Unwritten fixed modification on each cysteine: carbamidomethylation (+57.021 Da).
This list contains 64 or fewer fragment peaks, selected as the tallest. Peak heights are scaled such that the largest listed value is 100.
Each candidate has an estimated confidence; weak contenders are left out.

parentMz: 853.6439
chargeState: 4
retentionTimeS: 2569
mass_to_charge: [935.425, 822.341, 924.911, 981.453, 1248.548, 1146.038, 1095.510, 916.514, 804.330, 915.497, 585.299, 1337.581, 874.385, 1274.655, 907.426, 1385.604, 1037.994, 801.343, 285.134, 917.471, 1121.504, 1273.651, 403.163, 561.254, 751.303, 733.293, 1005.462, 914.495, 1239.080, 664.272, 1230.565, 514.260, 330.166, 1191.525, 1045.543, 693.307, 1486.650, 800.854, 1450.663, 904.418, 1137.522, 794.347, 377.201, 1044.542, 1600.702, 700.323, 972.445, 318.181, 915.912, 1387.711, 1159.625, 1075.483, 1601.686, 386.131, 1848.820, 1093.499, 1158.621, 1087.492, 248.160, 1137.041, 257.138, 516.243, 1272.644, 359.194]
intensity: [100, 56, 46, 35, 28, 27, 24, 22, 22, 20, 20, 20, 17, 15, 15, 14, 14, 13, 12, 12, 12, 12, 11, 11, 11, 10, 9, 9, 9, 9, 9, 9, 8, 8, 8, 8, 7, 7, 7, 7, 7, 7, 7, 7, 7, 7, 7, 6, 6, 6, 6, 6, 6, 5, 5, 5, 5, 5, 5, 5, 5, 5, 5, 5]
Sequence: HFTYDSALWTDLITFNTHGGETGFDAHETK (prob. 99%)
PTMs: none | Theoretical neutral mass: 3410.5480 Da | Precursor mass error: -0.4 ppm | Intensity explained: 79% | Bonds covered: 23 of 29 | Residues whose order the peaks leave open: H1-F2, T3-D5, G20-E21, G23-F24, T29-K30
Peak annotations:
y2 248.160
a2 257.138
b2 285.134
internal TDL 330.166
y3-H2O 359.194
y3 377.201
internal WTD 403.163
y4 514.260
internal LWTD 516.243
b9(2+) 561.254
y5 585.299
b5 664.272
y13(2+) 693.307
y6 700.323
b6-H2O 733.293
b6 751.303
a7 794.347
y15(2+) 800.854
b7-H2O 804.330
b7 822.341
y16(2+) 874.385
y8 904.418
a8 907.426
y17-H2O(2+) 915.912
y17(2+) 924.911
b8 935.425
y18-H2O(2+) 972.445
y18(2+) 981.453
y9 1005.462
y19(2+) 1037.994
y20(2+) 1095.510
b9 1121.504
y21-NH3(2+) 1137.522
y21(2+) 1146.038
y11 1191.525
y22-NH3(2+) 1230.565
y22(2+) 1239.080
y12 1248.548
b11 1337.581
y13 1385.604
b12 1450.663
y14 1486.650
y15 1600.702
y17 1848.820

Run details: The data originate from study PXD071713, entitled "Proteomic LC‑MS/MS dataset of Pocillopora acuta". The sample under study is from Pocillopora acuta. Conditions of this sample: material: whole larvae (pool of 10); time: stage 4 settler. Proteolytic enzyme: trypsin. The instrument was Q Exactive HF, and the fragmentation method was HCD.